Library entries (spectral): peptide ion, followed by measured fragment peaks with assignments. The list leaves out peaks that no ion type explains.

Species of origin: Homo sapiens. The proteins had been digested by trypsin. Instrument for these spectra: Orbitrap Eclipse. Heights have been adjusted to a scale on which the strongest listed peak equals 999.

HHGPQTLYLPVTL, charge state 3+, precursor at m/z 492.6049
110.071 225 immonium H
132.102 398 y1
136.075 502 immonium Y
215.139 227 y2-H2O
233.150 999 y2
329.657 245 b6(2+)
377.193 231 b7-H2O(2+)
386.199 435 b7(2+)
467.731 759 b8(2+)
524.273 450 b9(2+)
771.389 352 b7
934.453 522 b8
1047.536 715 b9
Estimated confidence: 99%

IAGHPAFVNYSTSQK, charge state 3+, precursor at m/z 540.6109
120.081 319 immonium F
136.075 772 immonium Y
147.112 281 y1
266.125 205 int AGH
445.235 246 y4-H2O
463.249 238 y4
547.301 218 b6
550.284 951 y5
612.798 217 y11-NH3(2+)
694.366 999 b7
713.348 480 y6
745.358 440 y14-NH3(2+)
753.873 298 y14(2+)
793.437 484 b8
827.390 589 y7
907.477 436 b9
1224.594 288 y11-NH3
1241.607 302 y11
Estimated confidence: 99%